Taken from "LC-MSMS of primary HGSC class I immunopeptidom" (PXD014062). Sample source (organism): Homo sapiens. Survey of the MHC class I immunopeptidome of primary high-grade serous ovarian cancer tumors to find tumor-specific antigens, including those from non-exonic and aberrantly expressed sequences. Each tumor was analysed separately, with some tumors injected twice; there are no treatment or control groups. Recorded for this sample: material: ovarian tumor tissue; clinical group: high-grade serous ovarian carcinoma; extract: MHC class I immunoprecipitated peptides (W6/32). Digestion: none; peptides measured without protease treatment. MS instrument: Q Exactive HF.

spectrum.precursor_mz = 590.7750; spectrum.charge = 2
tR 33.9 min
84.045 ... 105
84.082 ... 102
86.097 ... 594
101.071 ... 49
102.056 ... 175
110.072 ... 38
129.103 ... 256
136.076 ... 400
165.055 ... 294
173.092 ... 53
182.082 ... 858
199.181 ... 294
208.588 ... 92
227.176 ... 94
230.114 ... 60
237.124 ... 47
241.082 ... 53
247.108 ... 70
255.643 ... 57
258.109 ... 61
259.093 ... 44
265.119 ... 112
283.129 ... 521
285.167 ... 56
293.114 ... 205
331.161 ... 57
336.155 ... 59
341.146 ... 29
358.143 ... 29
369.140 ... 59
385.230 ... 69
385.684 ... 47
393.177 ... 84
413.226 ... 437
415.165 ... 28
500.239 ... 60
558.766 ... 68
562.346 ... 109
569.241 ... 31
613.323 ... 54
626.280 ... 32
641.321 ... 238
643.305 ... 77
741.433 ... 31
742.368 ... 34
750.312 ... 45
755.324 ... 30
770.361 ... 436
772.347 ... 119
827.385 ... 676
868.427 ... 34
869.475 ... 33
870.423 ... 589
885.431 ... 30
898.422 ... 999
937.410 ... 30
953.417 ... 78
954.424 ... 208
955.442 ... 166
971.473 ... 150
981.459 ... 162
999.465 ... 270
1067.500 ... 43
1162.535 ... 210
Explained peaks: y1+ +Y (182.082) | y2+ +T (283.129) | b2+ +RQ (285.167) | b3+ +Q (413.226) | b5+ +PM (641.321) | b6+ +E (770.361) | b6++ (385.684) | b7+ +G (827.385) | b8+ +A (898.422) | b9+ +T (999.465) | b9++ (500.239) | y2-H2O+ (265.119) | y3-H2O+ (336.155) | y4-H2O+ (393.177) | y7-H2O+ (750.312) | b9-H2O+ (981.459) | a3+ (385.230) | a5+ (613.323) | a6+ (742.368) | a8+ (870.423) | a9+ (971.473) | internal-AT (173.092) | internal-GAT (230.114) | internal-EGA (258.109) | internal-PME (358.143) | internal-PMEG (415.165) | Imm-E-H2O (84.045) | Imm-Q (101.071) | Imm-E (102.056) | Imm-Y (136.076)
Call: RQQPMEGATY
Posterior probability: 99%
Mods: none | Precursor error: +1.0 ppm | Species: Homo sapiens | Order not fixed by the main ion series: R1-Q2, P4-M5